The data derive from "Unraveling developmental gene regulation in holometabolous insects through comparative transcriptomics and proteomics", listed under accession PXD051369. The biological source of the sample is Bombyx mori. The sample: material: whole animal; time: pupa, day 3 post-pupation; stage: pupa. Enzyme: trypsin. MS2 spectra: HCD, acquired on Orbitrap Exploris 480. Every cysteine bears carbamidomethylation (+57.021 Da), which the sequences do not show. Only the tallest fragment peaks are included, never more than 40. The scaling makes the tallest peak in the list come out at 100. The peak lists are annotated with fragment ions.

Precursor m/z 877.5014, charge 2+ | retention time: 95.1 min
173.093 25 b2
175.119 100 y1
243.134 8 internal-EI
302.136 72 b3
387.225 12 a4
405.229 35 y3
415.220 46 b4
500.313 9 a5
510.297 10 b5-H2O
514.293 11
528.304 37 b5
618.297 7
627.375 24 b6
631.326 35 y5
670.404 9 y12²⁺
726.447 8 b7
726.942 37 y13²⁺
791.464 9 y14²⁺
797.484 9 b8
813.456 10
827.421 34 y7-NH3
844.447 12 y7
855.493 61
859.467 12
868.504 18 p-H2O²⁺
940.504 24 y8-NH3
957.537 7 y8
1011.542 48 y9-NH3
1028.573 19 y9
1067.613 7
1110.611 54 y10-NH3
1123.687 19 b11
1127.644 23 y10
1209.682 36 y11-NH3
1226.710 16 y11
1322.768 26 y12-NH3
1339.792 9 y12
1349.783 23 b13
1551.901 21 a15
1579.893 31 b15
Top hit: TAEILVVAIGRPEMVR
P(correct): 99%
Elemental formula: C77H136N22O22S; Calculated mass: 1752.9920 Da; Explained intensity: 89%; Bond coverage: 11 of 15; Order not shown by the fragments: T1-A2, G10-R11, P12-E13, M14-V15